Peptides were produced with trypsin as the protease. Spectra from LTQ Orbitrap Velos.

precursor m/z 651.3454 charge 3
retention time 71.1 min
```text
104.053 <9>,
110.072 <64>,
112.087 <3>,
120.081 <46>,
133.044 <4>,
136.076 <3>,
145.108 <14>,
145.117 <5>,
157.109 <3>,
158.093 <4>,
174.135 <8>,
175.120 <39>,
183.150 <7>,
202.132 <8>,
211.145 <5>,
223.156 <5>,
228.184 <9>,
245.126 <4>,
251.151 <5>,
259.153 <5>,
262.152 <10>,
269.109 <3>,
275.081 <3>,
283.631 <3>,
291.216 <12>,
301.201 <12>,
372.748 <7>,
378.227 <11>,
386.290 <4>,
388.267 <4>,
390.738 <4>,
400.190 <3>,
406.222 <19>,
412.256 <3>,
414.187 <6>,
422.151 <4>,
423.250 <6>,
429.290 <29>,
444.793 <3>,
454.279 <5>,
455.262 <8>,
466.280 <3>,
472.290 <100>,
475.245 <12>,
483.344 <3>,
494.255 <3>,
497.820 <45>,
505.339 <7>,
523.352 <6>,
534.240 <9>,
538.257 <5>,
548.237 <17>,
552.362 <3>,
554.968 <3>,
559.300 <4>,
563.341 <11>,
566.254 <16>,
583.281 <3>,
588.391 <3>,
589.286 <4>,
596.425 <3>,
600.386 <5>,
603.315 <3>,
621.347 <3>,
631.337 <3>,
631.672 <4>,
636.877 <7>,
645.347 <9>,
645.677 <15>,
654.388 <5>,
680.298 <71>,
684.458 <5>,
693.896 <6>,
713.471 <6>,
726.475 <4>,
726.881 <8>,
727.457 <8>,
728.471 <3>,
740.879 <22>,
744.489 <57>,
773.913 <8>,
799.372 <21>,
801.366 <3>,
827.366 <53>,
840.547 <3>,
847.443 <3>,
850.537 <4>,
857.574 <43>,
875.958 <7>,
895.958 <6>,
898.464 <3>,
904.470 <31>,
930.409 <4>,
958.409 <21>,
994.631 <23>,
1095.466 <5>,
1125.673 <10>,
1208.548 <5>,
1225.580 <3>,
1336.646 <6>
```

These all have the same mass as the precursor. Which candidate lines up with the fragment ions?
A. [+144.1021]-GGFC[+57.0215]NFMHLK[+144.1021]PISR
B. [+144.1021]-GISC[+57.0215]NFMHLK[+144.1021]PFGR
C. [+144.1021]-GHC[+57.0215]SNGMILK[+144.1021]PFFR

Candidate A, [+144.1021]-GGFC[+57.0215]NFMHLK[+144.1021]PISR.

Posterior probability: 99%
Peak annotations:
175.120,y1
262.152,y2
472.290,y4
744.489,y5
372.748,y5++
857.574,y6
429.290,y6++
994.631,y7
497.820,y7++
1125.673,y8
563.341,y8++
636.877,y9++
693.896,y10++
773.913,y11++
847.443,y12++
875.958,y13++
202.132,b1
259.153,b2
406.222,b3
566.254,b4
680.298,b5
827.366,b6
958.409,b7
1095.466,b8
548.237,b8++
1208.548,b9
740.879,b10++
157.109,y1-H2O
158.093,y1-NH3
245.126,y2-NH3
454.279,y4-H2O
455.262,y4-NH3
726.475,y5-H2O
727.457,y5-NH3
840.547,y6-NH3
174.135,a1
378.227,a3
538.257,a4
799.372,a6
930.409,a7
645.347,precursor-H2O+++
645.677,precursor-NH3+++
183.150,internal-PI-CO
211.145,internal-PI
223.156,internal-HL-CO
251.151,internal-HL
269.109,internal-MH
275.081,internal-C[+57.0215]N
386.290,internal-LK[+144.1021]
422.151,internal-FC[+57.0215]N
483.344,internal-LK[+144.1021]P
523.352,internal-HLK[+144.1021]
596.425,internal-LK[+144.1021]PI
654.388,internal-MHLK[+144.1021]
104.053,immonium M
110.072,immonium H
112.087,immonium R-NH3
120.081,immonium F
133.044,immonium C(cam)